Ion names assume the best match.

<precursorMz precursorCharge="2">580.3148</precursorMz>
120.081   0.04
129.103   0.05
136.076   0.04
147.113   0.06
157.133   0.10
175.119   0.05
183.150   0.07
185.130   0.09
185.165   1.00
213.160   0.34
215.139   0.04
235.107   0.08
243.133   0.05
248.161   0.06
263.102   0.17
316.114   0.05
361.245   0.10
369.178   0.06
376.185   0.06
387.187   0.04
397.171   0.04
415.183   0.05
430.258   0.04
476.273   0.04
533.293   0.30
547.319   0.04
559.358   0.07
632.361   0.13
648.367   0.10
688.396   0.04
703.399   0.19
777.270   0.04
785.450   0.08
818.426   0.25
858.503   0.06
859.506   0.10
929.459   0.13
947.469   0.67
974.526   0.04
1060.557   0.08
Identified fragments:
* 147.113 = y1 +K
* 248.161 = y2 +T
* 361.245 = y3 +L
* 476.273 = y4 +D
* 533.293 = y5 +G
* 632.361 = y6 +V
* 703.399 = y7 +A
* 818.426 = y8 +N[+0.9840]
* 947.469 = y9 +E
* 1060.557 = y10 +I
* 213.160 = b2 +VI
* 129.103 = y1-18
* 929.459 = y9-18
* 185.165 = a2
* 215.139 = internal LT
* 243.133 = internal IE
* 316.114 = internal EN[+0.9840]A
* 387.187 = internal GDLT
* 415.183 = internal EN[+0.9840]AV
Top candidate: VIEN[+0.9840]AVGDLTK
Conf.: 0.99
Alternatives: none
Monoisotopic mass: 1158.6132 Da
Share of listed intensity explained: 72%
Protein's organism: Burkholderia thailandensis
Observed mass: 1158.615 Da
Order not shown by the fragments: none

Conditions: Species listed for the study: Homo sapiens and Burkholderia thailandensis. Proteolysis: trypsin. Analysis was carried out on Q Exactive.